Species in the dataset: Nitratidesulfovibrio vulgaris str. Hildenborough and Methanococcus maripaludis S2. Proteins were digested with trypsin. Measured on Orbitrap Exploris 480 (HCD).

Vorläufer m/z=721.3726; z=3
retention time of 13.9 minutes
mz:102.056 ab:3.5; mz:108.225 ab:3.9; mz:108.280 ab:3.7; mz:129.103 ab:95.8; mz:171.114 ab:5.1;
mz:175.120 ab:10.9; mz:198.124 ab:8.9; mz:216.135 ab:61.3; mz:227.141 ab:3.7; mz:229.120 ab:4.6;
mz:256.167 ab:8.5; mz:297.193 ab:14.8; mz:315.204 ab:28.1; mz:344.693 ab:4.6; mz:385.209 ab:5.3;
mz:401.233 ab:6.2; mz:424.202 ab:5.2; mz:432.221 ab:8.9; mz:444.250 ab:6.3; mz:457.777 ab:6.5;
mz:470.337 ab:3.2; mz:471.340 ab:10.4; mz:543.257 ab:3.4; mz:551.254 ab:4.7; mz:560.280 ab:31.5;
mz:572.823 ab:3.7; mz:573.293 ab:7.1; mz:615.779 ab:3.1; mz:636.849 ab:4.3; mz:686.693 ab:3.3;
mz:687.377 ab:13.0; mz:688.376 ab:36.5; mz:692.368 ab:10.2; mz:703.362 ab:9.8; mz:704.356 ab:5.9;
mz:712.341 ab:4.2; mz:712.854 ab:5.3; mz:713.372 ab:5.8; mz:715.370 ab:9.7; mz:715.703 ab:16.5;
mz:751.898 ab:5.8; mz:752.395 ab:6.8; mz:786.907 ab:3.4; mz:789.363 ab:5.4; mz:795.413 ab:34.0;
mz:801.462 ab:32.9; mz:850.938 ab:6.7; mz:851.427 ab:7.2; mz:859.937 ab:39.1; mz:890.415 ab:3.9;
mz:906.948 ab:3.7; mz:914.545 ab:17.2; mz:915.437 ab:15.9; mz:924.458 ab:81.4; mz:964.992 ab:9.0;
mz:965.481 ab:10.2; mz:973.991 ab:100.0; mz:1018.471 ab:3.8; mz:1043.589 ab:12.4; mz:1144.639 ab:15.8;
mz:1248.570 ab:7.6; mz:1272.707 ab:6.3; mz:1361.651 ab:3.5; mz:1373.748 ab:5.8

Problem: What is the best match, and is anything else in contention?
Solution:
#1 SKVEESETQTEILKQQER (secure, 99%)

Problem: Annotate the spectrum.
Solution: [(175.12, "y1"), (432.22, "y3"), (560.28, "y4"), (688.38, "y5"), (344.69, "y5(2+)"), (801.46, "y6"), (401.23, "y6(2+)"), (914.55, "y7"), (457.78, "y7(2+)"), (1043.59, "y8"), (1144.64, "y9"), (572.82, "y9(2+)"), (1272.71, "y10"), (636.85, "y10(2+)"), (1373.75, "y11"), (687.38, "y11(2+)"), (751.90, "y12(2+)"), (795.41, "y13(2+)"), (859.94, "y14(2+)"), (924.46, "y15(2+)"), (973.99, "y16(2+)"), (216.14, "b2"), (315.20, "b3"), (444.25, "b4"), (573.29, "b5"), (789.36, "b7"), (890.42, "b8"), (1018.47, "b9"), (1248.57, "b11"), (1361.65, "b12"), (543.26, "y4-NH3"), (786.91, "y13-NH3(2+)"), (850.94, "y14-H2O(2+)"), (851.43, "y14-NH3(2+)"), (964.99, "y16-H2O(2+)"), (965.48, "y16-NH3(2+)"), (198.12, "b2-H2O"), (297.19, "b3-H2O"), (551.25, "b10-H2O(2+)"), (615.78, "b11-H2O(2+)"), (715.37, "p-H2O(3+)"), (715.70, "p-NH3(3+)"), (229.12, "internal-VE"), (102.06, "E immonium"), (752.40, "y12(2+) iso1")]

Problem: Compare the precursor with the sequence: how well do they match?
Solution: The calculated m/z equals 721.3694; accordingly, the error equals +4.5 ppm.

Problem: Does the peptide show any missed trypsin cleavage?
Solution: 2 found, after K2 and K14.

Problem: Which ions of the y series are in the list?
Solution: y1, y3, y4, y5, y6, y7, y8, y9, y10, y11, y12, y13, y14, y15 and y16.

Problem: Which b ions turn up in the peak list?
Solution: b2, b3, b4, b5, b7, b8, b9, b11 and b12.